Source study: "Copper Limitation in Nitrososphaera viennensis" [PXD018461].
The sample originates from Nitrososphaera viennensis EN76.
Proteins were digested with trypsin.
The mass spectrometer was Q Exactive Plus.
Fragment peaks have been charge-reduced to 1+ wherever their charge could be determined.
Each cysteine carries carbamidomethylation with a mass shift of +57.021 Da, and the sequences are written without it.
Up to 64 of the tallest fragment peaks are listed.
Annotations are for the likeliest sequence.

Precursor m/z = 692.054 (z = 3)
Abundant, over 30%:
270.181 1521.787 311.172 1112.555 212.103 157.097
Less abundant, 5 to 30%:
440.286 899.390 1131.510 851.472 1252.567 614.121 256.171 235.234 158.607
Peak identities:
y8: 851.472
y10: 1112.555
y14: 1521.787
b1: 157.097
b2: 270.181
b4: 440.286
internal-PN: 212.103
internal-PNV: 311.172
Ranking:
1) [Carbamyl]-LLLGLPNVVCTPHIGAQTK (toss-up, 40%)
Neutral mass: 2073.140 Da